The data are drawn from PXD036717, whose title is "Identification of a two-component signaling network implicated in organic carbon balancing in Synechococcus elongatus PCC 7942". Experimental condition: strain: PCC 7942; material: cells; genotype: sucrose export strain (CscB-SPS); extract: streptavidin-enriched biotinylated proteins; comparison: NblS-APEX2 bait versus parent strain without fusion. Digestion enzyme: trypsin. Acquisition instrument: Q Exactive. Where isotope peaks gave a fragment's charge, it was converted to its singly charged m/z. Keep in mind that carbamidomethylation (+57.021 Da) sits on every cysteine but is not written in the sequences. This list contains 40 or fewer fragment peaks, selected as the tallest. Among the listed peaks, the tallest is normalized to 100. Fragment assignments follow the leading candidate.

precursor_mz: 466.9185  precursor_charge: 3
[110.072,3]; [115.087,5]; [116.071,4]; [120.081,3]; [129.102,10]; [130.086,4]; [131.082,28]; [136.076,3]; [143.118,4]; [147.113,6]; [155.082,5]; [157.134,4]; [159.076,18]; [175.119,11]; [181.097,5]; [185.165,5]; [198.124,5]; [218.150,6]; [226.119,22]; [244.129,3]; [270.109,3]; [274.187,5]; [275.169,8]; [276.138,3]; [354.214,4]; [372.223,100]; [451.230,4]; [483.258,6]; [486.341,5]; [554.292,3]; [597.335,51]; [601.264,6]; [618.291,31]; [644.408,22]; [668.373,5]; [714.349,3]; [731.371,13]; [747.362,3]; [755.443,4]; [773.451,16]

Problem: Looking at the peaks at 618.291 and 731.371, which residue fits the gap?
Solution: Here the gap is 113.080, a match for leucine or isoleucine (L/I) with its residue mass of 113.084.

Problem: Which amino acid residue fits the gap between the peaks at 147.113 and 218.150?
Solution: The separation is 71.037, consistent with alanine (A) at residue mass 71.037.

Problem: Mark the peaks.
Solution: 129.10 y1-H2O+, 130.09 y1-NH3+, 147.11 y1+, 155.08 int. PG, 198.12 int. PQ-CO, 218.15 y2+, 226.12 int. PQ, 275.17 y3+, 276.14 b2+, 354.21 y4-H2O+, 372.22 y4+, 451.23 int. PQPGA, 483.26 y5-NH3+, 554.29 b5-CH4SO+, 597.34 y6+, 601.26 b5-NH3+, 618.29 b5+, 668.37 y7+, 714.35 b6-NH3+, 731.37 b6+

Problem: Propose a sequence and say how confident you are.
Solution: M(ox)KLDNLAPQPGAK
ID confidence: very strong, 99%

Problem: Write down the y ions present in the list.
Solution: y1, y2, y3, y4, y6 and y7.

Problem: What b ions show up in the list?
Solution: b2, b5 and b6.